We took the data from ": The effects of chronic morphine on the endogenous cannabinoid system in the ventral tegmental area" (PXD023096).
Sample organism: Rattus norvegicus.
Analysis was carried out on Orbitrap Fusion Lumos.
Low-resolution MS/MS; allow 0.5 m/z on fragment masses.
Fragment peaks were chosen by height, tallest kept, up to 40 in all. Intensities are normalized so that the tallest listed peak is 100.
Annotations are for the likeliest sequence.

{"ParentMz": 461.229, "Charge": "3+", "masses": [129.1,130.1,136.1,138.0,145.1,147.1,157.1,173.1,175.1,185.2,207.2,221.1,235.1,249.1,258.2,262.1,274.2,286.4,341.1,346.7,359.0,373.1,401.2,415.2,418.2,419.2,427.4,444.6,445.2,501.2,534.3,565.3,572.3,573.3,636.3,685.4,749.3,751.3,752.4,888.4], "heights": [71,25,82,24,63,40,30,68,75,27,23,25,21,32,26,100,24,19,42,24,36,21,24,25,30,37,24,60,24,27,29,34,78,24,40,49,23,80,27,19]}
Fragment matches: 147.1 (y1), 419.2 (y4), 534.3 (y10++), 418.2 (y12+++), 258.2 (b2), 501.2 (b5), 572.3 (b6), 286.4 (b6++), 685.4 (b7), 129.1 (y1-H2O), 401.2 (y4-H2O), 573.3 (b6 M+1)
Proposed sequence: EKGEGALPT(+79.97)GKSK
Probability correct: 0.70
Alternatives: EKGEGALPTGKS(+79.97)K, probability 0.15